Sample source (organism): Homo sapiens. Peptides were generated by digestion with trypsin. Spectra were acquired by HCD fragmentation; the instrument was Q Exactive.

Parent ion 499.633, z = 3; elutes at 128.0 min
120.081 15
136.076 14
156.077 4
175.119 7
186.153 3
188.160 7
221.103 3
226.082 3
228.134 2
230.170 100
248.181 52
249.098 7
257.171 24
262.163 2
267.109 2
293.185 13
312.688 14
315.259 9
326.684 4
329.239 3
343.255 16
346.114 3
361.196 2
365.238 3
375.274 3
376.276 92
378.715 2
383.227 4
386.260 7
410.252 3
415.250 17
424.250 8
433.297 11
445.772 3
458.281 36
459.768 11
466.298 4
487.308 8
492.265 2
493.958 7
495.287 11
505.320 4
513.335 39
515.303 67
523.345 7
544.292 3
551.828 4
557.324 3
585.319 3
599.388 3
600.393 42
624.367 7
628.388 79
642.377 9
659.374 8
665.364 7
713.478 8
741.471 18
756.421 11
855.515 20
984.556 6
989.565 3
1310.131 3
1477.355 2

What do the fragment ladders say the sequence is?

Precursor: m/z 499.633; charge: 3+; neutral mass: 1495.877 Da.

y series, read from the C-terminus, beginning at water plus a proton (19.018):
y1 376.276: +357.258 = K(+229.16)
y2 513.335: +137.059 = H
y3 642.377: +129.042 = E
y4 756.421: +114.044 = N
Taking the last y ion from MH+ leaves 740.46 = a gap, not read here

b-ion ladder, read starting at the N-terminus, from a single proton (1.007):
b1 343.255: +342.248 = L/I with the terminal +229.16
b2 458.281: +115.026 = D
b3 515.303: +57.022 = G
b4 628.388: +113.085 = L/I
b5 741.471: +113.083 = L/I
b6 855.515: +114.044 = N
b7 984.556: +129.041 = E
Delta mass, final b ion to full peptide (MH+ minus water): 494.32 = a gap (could be H + K(+229.16), in either order)

The peptide in the match is [+229.1629]-IDGLLNEHK[+229.1629], at 1495.876 Da by calculation. These steps cannot tell L from I.

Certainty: confident
Peak labels:
228.13  int LN
230.17  tag ion
249.10  int EH-H2O
257.17  y2++
267.11  int EH
312.69  y3-H2O++
315.26  a1
343.26  b1
376.28  y1
378.72  y4++
458.28  b2
487.31  a3
493.96  prec-NH3+++
513.34  y2
515.30  b3
600.39  a4
624.37  y3-H2O
628.39  b4
642.38  y3
713.48  a5
741.47  b5
756.42  y4
855.52  b6
984.56  b7